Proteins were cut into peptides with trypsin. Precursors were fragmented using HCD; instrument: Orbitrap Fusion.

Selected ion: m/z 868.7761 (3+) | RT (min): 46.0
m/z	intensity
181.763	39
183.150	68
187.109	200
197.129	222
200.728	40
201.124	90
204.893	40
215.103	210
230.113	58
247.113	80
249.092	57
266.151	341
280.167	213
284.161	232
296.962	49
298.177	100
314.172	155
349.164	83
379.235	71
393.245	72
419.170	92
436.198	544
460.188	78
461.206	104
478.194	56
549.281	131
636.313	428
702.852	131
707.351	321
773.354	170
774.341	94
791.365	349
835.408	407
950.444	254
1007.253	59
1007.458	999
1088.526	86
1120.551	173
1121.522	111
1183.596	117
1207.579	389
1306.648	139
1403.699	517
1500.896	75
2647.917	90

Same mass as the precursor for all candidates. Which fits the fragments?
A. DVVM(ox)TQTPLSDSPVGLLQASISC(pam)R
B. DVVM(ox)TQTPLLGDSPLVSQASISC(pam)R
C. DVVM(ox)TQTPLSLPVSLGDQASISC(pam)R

The answer is C, DVVM(ox)TQTPLSLPVSLGDQASISC(pam)R. How many b and y ions match? 11 for A, 10 for B and 17 for C.

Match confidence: 0.99
Peak labels:
- y2, 349.16
- y3, 436.20
- y4, 549.28
- y5, 636.31
- y6, 707.35
- y7, 835.41
- y8, 950.44
- y9, 1007.46
- y10, 1120.55
- y11, 1207.58
- y12, 1306.65
- y13, 1403.70
- b2, 215.10
- b3, 314.17
- b4, 461.21
- b7, 791.37
- b10, 1088.53
- y3-NH3, 419.17
- b7-H2O, 773.35
- b7-NH3, 774.34
- b11-H2O, 1183.60
- a2, 187.11
- int. PV, 197.13
- int. LS, 201.12
- int. TQ, 230.11
- int. VM(ox), 247.11
- int. M(ox)T, 249.09
- int. PVS-H2O, 266.15
- int. PLS-H2O, 280.17
- int. PVS, 284.16
- int. PLS, 298.18
- int. M(ox)TQT, 478.19